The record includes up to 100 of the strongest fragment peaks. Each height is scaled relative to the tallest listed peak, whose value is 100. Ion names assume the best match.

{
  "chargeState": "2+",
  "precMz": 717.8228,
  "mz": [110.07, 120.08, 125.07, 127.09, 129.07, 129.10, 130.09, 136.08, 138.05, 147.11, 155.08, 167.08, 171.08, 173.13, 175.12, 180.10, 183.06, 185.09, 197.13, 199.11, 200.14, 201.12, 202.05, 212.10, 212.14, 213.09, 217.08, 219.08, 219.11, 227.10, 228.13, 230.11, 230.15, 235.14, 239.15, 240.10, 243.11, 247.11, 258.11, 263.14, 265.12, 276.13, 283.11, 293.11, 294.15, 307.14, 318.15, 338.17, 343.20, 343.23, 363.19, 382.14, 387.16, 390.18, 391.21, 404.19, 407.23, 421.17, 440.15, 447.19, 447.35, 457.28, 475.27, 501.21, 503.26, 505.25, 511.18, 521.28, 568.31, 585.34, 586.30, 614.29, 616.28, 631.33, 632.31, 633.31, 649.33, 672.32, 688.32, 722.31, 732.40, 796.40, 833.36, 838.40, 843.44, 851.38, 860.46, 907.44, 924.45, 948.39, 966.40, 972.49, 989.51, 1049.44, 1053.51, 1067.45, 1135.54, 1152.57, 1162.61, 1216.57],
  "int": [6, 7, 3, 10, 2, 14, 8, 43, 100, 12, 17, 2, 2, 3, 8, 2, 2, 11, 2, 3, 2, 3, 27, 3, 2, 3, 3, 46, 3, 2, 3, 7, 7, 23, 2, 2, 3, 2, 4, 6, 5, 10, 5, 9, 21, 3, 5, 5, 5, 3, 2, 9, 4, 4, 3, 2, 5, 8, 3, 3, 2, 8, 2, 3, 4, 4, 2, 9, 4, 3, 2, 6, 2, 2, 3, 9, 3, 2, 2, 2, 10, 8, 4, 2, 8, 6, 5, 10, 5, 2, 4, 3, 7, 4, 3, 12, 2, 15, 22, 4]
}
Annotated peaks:
| m/z | ion |
|---|---|
| 120.08 | immonium F |
| 129.10 | y1-H2O |
| 130.09 | y1-NH3 |
| 136.08 | immonium Y |
| 147.11 | y1 |
| 155.08 | b2-CH4SO |
| 219.08 | b2 |
| 230.15 | y2-CH4SO |
| 294.15 | y2 |
| 318.15 | b3-CH4SO |
| 343.23 | y3-CH4SO |
| 382.14 | b3 |
| 390.18 | int(FQN) |
| 404.19 | int(QFQ) |
| 407.23 | y3 |
| 421.17 | int(YEQ) |
| 440.15 | int(M[Oxidation]YE) |
| 447.19 | b4-CH4SO |
| 457.28 | y4-CH4SO |
| 503.26 | y4-H2O |
| 511.18 | b4 |
| 521.28 | y4 |
| 585.34 | y5-CH4SO |
| 632.31 | y5-NH3 |
| 649.33 | y5 |
| 722.31 | b6-CH4SO |
| 732.40 | y6-CH4SO |
| 796.40 | y6 |
| 860.46 | y7-CH4SO |
| 907.44 | y7-NH3 |
| 924.45 | y7 |
| 989.51 | y8-CH4SO |
| 1053.51 | y8 |
| 1152.57 | y9-CH4SO |
| 1216.57 | y9 |
Call: AM[Oxidation]YEQFQNIM[Oxidation]K (confidence 99%)
Calculated mass: 1433.6319 Da
Precursor mass error: -0.6 ppm
Backbone bonds with an ion: 9 of 10
Order not shown by the fragments: A1-M2

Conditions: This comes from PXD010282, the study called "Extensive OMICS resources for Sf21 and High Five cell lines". The study covers Spodoptera frugiperda and Trichoplusia ni. Sample conditions: strain: Sf21; material: cells; extract: tryptic peptides, high pH reversed-phase prefractionated; method: MaxQuant Andromeda peak list, HCD FTMS. The proteins underwent trypsin digestion. These are deconvoluted peaks, so an ion of higher charge, the precursor included, can appear at its 1+ m/z.